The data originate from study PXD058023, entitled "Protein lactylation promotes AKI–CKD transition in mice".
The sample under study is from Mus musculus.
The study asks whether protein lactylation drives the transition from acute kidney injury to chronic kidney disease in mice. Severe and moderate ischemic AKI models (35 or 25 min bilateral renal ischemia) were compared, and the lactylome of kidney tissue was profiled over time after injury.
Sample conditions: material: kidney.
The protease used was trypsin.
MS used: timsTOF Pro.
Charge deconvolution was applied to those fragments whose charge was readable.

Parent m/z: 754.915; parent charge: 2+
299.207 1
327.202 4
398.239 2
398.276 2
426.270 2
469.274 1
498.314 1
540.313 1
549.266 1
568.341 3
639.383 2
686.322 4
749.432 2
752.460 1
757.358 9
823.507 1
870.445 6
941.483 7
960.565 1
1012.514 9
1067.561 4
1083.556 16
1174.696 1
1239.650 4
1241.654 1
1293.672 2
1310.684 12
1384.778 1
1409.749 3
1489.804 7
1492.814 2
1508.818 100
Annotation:
y8	1012.514
y9 +A	1083.556
y11 +GV	1239.650
y12 +A	1310.684
y13 +V	1409.749
b4	327.202
b5 +V	426.270
a4	299.207
a5	398.276
precursor	1508.818
Top hit: VVAGVATALGHK(+86.04)YH
Conf.: 30%
Alternatives: VVAGVAATLGHK(+86.04)YH 5%
The peaks leave doubt about the order of one residue pair.